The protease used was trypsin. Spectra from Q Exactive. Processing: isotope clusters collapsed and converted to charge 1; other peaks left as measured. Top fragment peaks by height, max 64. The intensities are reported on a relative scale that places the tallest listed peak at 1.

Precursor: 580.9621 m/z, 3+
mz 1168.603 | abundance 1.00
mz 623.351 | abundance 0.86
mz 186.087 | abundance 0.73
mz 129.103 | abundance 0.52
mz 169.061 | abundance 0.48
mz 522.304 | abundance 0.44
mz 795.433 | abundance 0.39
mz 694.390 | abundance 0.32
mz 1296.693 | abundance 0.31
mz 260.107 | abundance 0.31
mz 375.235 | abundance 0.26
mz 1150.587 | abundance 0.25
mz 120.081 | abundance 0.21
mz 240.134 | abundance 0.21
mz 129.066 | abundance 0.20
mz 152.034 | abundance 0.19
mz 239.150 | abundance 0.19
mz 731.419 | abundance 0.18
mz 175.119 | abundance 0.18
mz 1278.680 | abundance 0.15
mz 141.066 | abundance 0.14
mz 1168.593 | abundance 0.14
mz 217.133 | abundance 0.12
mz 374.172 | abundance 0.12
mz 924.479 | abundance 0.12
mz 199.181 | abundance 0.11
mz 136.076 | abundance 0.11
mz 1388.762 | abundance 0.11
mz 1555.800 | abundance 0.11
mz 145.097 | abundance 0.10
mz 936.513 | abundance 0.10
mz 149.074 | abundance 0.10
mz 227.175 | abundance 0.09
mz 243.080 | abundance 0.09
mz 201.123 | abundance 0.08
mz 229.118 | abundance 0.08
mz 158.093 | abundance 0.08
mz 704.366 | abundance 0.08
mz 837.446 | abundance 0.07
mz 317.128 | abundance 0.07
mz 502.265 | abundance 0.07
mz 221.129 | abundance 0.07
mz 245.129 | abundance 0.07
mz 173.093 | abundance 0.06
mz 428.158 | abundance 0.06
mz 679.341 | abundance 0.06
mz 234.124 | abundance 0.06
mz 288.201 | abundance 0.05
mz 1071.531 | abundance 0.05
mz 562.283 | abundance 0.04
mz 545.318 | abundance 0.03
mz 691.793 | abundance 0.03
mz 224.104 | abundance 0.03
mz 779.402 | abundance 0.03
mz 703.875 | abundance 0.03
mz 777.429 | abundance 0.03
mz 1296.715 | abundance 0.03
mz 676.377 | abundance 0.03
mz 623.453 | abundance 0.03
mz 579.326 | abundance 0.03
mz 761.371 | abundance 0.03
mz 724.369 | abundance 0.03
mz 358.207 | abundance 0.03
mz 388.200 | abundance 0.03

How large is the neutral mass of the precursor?
M = (m/z − 1.00728) × 3 = 1739.864 Da.

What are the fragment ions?
175.119 [y1 +R]; 288.201 [y2 +L]; 375.235 [y3 +S]; 522.304 [y4 +F]; 623.351 [y5 +T]; 694.390 [y6 +A]; 795.433 [y7 +T]; 924.479 [y8 +E]; 1168.603 [y10 +PF]; 1296.693 [y11 +K]; 1555.800 [y13 +MQ]; 186.087 [b2 +GQ]; 317.128 [b3 +M]; 358.207 [y3-NH3]; 676.377 [y6-H2O]; 777.429 [y7-H2O]; 1150.587 [y10-H2O]; 1278.680 [y11-H2O]; 703.875 [y12-H2O²⁺]; 704.366 [y12-NH3²⁺]; 169.061 [b2-NH3]; 428.158 [b4-NH3]; 158.093 [a2]; 145.097 [internal TA-CO]; 173.093 [internal TA]; 201.123 [internal SL]; 217.133 [internal PF-CO]; 245.129 [internal PF]; 260.107 [internal QM]; 374.172 [internal PFE]; 388.200 [internal MQK]; 502.265 [internal KPFE]; 120.081 [F immonium]

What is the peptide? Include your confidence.
GQMQKPFETATFSLR (0.99)